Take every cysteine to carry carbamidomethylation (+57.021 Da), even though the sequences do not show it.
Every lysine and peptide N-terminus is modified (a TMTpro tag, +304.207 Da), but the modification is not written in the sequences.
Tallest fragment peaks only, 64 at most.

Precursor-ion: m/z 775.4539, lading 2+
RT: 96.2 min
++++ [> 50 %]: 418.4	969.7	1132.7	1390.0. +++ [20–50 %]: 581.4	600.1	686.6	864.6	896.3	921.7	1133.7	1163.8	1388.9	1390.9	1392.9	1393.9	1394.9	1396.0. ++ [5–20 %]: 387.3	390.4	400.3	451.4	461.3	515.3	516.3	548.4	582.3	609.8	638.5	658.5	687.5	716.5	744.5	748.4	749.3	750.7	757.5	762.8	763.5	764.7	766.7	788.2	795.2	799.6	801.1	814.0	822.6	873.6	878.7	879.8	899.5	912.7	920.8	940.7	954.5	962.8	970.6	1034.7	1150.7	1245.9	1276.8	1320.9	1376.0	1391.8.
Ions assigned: 387.3 = y3 +LVR, 686.6 = y6 +GLE, 912.7 = y8 +PE, 969.7 = y9 +G, 1132.7 = y10 +Y, 418.4 = b1 +L, 581.4 = b2 +Y, 638.5 = b3 +G, 864.6 = b5 +PE, 921.7 = b6 +G, 1034.7 = b7 +L, 1163.8 = b8 +E, 1276.8 = b9 +L, 1376.0 = b10 +V, 390.4 = a1, 766.7 = parent-H2O++, 582.3 = b2 isotope, 687.5 = y6 isotope, 970.6 = y9 isotope, 1133.7 = y10 isotope
Best candidate: LYGPEGLELVR [99%]
Modifications: only the fixed ones
Formula: C65[13C]7H117N15[15N]2O20
Precursor error: +6.2 ppm
Explained intensity: 44%
Backbone bonds with an ion: 9 of 10
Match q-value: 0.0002
Species: Homo sapiens
Precursor neutral mass: 1548.893 Da

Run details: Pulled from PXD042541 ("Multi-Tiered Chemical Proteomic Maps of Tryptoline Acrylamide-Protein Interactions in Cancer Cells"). The specimen is from Homo sapiens. The study maps protein targets of stereochemically defined, alkyne-tagged tryptoline acrylamide electrophiles (stereoprobes) in human cancer cells. It combines protein-directed and cysteine-directed activity-based protein profiling of compound-treated cells. Each run appears to combine several compound treatments in one multiplexed sample. Sample details: strain: Ramos; material: cells. Digestion was done with trypsin. Fragmented using CID. Fragment m/z values are accurate only to about 0.5.